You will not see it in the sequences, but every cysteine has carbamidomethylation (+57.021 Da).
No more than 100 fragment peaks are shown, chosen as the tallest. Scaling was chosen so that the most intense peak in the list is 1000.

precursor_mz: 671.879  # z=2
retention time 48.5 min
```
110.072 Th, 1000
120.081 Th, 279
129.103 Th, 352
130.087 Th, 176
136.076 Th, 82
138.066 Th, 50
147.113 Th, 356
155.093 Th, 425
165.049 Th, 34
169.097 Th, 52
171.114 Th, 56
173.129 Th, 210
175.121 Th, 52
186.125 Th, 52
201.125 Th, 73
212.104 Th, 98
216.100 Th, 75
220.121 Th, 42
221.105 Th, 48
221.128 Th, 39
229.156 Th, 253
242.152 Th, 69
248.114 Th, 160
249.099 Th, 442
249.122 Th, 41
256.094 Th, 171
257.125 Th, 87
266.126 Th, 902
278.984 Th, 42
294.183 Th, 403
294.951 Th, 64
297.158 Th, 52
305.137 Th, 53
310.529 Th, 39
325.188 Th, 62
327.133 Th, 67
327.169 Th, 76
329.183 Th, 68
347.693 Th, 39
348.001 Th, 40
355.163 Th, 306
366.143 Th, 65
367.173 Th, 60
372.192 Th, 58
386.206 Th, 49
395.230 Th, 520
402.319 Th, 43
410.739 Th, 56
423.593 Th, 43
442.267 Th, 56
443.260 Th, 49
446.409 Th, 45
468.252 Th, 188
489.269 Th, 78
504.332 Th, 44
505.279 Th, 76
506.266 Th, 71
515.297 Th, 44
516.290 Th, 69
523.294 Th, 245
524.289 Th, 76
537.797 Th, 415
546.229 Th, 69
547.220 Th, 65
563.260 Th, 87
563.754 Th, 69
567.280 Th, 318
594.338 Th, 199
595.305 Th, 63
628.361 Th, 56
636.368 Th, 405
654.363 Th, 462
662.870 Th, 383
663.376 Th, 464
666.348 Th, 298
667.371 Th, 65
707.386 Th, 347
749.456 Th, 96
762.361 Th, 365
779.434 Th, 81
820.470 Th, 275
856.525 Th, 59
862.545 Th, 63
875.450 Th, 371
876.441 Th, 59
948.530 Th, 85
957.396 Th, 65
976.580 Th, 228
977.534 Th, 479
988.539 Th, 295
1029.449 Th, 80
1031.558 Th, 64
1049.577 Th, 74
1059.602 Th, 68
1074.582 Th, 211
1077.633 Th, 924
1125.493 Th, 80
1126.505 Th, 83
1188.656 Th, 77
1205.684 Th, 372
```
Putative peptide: HQTNLILQTFK
Match probability: 0.99
Modifications: none; Elemental formula: C61H99N17O17; Explained intensity: 56%; Source protein: Programmed cell death protein 10 (PDCD10, Q9BUL8); Position in protein: 199-209; Measured neutral mass: 1341.743 Da
Peak identities:
  110.072 immonium H
  120.081 immonium F
  129.103 y1-H2O
  130.087 y1-NH3
  147.113 y1
  216.100 int(TN)
  221.128 int(TF-CO)
  242.152 int(LQ)
  248.114 b2-H2O
  249.099 b2-NH3
  249.122 int(TF)
  266.126 b2
  294.183 y2
  329.183 int(TNL)
  367.173 b3
  395.230 y3
  410.739 b7^2+
  442.267 int(TNLI)
  505.279 y4-H2O
  506.266 y4-NH3
  516.290 b9-H2O^2+
  523.294 y4
  594.338 y10-H2O^2+
  636.368 y5
  662.870 parent-H2O^2+
  663.376 parent-H2O^2+ 13C
  707.386 b6
  749.456 y6
  820.470 b7
  862.545 y7
  948.530 b8
  976.580 y8
  1031.558 b9-H2O
  1049.577 b9
  1077.633 y9
  1188.656 y10-NH3
  1205.684 y10

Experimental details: organism=Homo sapiens. The fragmentation method was HCD.